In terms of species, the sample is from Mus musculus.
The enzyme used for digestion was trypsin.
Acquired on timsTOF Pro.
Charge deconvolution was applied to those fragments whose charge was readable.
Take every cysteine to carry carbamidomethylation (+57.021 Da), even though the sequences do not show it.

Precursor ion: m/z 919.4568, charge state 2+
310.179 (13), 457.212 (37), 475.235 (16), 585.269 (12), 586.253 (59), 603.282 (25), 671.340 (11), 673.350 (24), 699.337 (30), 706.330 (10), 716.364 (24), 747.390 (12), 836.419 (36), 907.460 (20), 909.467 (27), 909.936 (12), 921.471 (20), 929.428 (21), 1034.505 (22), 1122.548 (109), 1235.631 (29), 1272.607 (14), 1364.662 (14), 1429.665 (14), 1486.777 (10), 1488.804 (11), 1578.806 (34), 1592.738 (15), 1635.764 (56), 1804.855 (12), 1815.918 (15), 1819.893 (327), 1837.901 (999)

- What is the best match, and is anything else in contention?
  1. QMK(hib)EISQAYYTVYK, 90%

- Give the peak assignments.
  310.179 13 y2
457.212 37 b3-NH3
475.235 16 unassigned
585.269 12 b4-H2O
586.253 59 b4-NH3
603.282 25 b4
671.340 11 unassigned
673.350 24 y5
699.337 30 b5-NH3
706.330 10 b11-H2O++
716.364 24 b5
747.390 12 unassigned
836.419 36 y6
907.460 20 y7
909.467 27 unassigned
909.936 12 unassigned
921.471 20 unassigned
929.428 21 unassigned
1034.505 22 unassigned
1122.548 109 y9
1235.631 29 y10
1272.607 14 unassigned
1364.662 14 y11
1429.665 14 b11
1486.777 10 unassigned
1488.804 11 unassigned
1578.806 34 y12
1592.738 15 unassigned
1635.764 56 unassigned
1804.855 12 unassigned
1815.918 15 unassigned
1819.893 327 unassigned
1837.901 999 precursor

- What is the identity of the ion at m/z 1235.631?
  The ion observed at m/z 1235.631 is y10. It represents the last 10 residues (ISQAYYTVYK), charge 1+.

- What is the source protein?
  Annexin A3 (Anxa3, O35639), residues 124 to 137.

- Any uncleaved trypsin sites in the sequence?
  No missed sites.